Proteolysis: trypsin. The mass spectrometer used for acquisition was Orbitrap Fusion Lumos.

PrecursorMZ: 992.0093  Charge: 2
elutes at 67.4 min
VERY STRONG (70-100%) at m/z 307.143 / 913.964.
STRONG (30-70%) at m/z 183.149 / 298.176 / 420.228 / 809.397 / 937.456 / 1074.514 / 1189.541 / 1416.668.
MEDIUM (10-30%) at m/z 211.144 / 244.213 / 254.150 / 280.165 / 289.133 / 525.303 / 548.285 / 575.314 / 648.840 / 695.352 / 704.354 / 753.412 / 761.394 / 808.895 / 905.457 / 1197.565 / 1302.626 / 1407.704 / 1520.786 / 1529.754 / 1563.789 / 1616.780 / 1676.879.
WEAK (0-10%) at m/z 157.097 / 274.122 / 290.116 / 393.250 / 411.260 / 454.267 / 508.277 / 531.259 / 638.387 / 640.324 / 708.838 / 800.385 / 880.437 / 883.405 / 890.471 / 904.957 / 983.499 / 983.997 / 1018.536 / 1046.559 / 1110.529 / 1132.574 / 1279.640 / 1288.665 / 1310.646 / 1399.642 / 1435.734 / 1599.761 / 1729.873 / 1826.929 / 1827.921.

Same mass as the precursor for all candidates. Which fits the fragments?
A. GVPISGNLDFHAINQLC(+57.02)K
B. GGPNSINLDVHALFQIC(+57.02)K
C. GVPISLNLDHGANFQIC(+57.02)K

Option C. Match counts for b and y ions: 16 for A, 8 for B and 26 for C.

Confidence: almost certain
Matched peaks:
* 913.964 = y16++
* 307.143 = y2+
* 183.149 = internal PI-CO
* 1074.514 = y9+
* 809.397 = y6+
* 937.456 = y8+
* 1189.541 = y10+
* 420.228 = y3+
* 298.176 = internal PIS
* 1416.668 = y12+
* 808.895 = y14++
* 1616.780 = y14+
* 254.150 = b3+
* 211.144 = internal PI
* 905.457 = y16-NH3++
* 1302.626 = y11+
* 1563.789 = b15+
* 1529.754 = y13+
* 280.165 = internal PIS-H2O
* 695.352 = y5+
* 548.285 = y4+
* 289.133 = y2-H2O+
* 525.303 = internal PISLN
* 1676.879 = b16+
* 904.957 = y16-H2O++
* 983.997 = parent-NH3++ M+1
* 1827.921 = y16+ M+1
* 274.122 = internal IC(+57.02)
* 1435.734 = b14+
* 638.387 = internal PISLNL
* 157.097 = b2+
* 708.838 = y12++
* 290.116 = y2-NH3+
* 411.260 = internal PISL
* 1826.929 = y16+
* 1729.873 = y15+
* 1399.642 = y12-NH3+
* 1046.559 = b10+
* 454.267 = b5+
* 531.259 = y4-NH3+
* 1599.761 = y14-NH3+
* 800.385 = y14-NH3++
* 1288.665 = b13+
* 983.499 = parent-NH3++
* 880.437 = y7+